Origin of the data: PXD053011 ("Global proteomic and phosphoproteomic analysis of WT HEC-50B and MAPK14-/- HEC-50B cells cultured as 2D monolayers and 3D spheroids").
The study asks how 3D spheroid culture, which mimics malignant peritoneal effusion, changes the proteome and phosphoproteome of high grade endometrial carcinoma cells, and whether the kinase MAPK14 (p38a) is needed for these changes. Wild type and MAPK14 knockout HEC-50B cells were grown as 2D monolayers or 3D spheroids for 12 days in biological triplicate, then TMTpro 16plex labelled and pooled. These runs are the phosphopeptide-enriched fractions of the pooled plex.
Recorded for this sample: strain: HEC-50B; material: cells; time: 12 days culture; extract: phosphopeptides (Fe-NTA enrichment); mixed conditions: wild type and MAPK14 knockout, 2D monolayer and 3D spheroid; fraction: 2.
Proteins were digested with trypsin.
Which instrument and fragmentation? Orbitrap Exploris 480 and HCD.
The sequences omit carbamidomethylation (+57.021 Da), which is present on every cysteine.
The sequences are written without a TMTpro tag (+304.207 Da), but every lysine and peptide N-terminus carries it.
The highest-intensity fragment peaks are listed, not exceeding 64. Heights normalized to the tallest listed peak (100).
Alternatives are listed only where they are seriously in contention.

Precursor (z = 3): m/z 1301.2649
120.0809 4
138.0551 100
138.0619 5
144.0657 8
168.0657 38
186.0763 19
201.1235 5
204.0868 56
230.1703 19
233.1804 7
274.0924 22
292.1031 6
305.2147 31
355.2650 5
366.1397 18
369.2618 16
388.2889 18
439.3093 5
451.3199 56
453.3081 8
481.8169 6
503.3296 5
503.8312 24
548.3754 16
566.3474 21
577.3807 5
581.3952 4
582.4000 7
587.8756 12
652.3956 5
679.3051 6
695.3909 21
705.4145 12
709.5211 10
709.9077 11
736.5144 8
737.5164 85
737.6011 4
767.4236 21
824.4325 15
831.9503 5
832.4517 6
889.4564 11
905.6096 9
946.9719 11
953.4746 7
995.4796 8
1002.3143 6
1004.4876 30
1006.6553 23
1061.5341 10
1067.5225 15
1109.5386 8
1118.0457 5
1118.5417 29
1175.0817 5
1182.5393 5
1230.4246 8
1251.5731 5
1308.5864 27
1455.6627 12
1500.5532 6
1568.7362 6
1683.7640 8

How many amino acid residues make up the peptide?
Number of residues: 26.

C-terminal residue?
That is lysine (K).

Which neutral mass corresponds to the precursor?
3900.773 Da, found by subtracting 1.00728 from the m/z and multiplying the difference by 3.

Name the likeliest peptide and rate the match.
KPATPAEDDEDDDIDLFGS[+79.9663]DNEEEDK
Confidence in the match: almost certain, 99%
Other candidates: n/a

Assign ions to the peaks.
{"y1": 451.3199, "y2": 566.3474, "y3": 695.3909, "y4": 824.4325, "y5": 953.4746, "y6": 1067.5225, "y7": 1182.5393, "b1": 737.5164, "b1++": 369.2618, "b3": 905.6096, "b3++": 453.3081, "b4": 1006.6553, "b4++": 503.8312, "b6++": 587.8756, "b7++": 652.3956, "b8++": 709.9077, "b9++": 767.4236, "b10++": 831.9503, "b11++": 889.4564, "b12++": 946.9719, "b13++": 1004.4876, "b15++": 1118.5417, "b16++": 1175.0817, "y8-H3PO4": 1251.5731, "y9-H3PO4": 1308.5864, "y10-H3PO4": 1455.6627, "y11-H3PO4": 1568.7362, "y12-H3PO4": 1683.7640, "b13-H2O++": 995.4796, "b15-H2O++": 1109.5386, "a1": 709.5211, "imm. F": 120.0809, "tag ion": 305.2147, "b10++ M+1": 832.4517}

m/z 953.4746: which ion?
m/z 953.4746 is due to y5, that is, the last 5 residues (EEEDK), charge 1+.